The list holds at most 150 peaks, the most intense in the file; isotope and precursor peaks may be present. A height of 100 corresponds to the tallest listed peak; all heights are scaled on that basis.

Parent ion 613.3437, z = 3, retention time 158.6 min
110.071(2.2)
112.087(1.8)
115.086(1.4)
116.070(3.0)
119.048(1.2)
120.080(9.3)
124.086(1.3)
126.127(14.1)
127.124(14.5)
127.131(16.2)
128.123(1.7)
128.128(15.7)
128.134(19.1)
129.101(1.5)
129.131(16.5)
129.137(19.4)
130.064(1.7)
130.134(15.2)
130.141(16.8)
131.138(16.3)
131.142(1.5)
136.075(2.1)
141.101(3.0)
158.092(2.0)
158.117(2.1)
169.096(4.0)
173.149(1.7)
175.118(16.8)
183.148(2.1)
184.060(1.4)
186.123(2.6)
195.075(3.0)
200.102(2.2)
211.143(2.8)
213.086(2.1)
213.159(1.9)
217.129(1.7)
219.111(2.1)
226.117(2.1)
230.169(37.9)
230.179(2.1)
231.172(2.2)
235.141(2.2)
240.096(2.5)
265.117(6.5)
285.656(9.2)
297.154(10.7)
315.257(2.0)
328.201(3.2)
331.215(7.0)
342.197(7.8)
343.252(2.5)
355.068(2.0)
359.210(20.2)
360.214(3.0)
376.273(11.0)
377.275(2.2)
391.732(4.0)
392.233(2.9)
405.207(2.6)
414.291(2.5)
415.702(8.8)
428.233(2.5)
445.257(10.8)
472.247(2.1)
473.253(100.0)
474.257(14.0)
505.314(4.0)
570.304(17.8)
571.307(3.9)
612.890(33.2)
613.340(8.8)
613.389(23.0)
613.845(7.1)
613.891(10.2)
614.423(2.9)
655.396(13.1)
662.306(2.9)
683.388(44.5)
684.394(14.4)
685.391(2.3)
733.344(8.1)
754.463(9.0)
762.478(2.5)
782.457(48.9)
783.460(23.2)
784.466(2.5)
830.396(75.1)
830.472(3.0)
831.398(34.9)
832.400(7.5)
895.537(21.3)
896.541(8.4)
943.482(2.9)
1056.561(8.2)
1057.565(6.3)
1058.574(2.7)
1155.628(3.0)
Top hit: (+229.16)-ENPLVILPAQETER [high]
Elemental formula: C78[13C]4H137N20[15N]O26; Monoisotopic mass: 1837.0148 Da; Error: -3.0 ppm; Explained intensity: 80%; Backbone bonds with an ion: 11 of 13; From protein: Chaperone Ric-8A (Ric8a, Q80ZG1); Position in protein: 206-219; Taxon: Rattus norvegicus; Precursor neutral mass: 1837.009 Da; Order not shown by the fragments: Q10-E11, T12-E13
Labelled peaks: 473.25 b2, 830.40 y7, 782.46 b5, 683.39 b4, 230.17 cleaved tag, 831.40 y7 isotope, 783.46 b5 isotope, 895.54 b6, 359.21 b1, 129.14 reporter ion, 128.13 reporter ion, 570.30 b3, 175.12 y1, 130.14 reporter ion, 129.13 reporter ion, 131.14 reporter ion, 127.13 reporter ion, 128.13 reporter ion, 130.13 reporter ion, 127.12 reporter ion, 684.39 b4 isotope, 126.13 reporter ion, 474.26 b2 isotope, 655.40 a4, 445.26 a2, 297.15 int PAQ, 754.46 a5, 613.34 precursor+++, 415.70 y7++, 896.54 b6 isotope, 1056.56 y9, 733.34 y6, 832.40 y7 2nd isotope, 331.22 a1, 1057.57 y9 isotope, 169.10 int PA, 571.31 b3 isotope, 360.21 b1 isotope, 141.10 int PA-CO, 1155.63 y10, 943.48 y8, 662.31 y5, 211.14 int PL, 1058.57 y9 2nd isotope, 405.21 y3, 784.47 b5 2nd isotope, 685.39 b4 2nd isotope, 231.17 cleaved tag isotope, 200.10 int AQ, 472.25 y8++, 183.15 int PL-CO, 158.09 y1-NH3, 213.16 int LV, 112.09 Imm-R-NH3, 128.12 reporter ion, 131.14 reporter ion

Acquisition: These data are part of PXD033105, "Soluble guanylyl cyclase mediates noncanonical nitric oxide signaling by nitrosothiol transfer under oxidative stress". The study covers Mus musculus and Rattus norvegicus. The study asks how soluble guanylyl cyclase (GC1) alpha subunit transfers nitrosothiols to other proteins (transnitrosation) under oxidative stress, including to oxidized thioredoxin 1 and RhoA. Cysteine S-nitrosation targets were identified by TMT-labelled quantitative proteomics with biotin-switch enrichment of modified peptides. Proteolysis was carried out with trypsin. Note that the instrument was Q Exactive HF.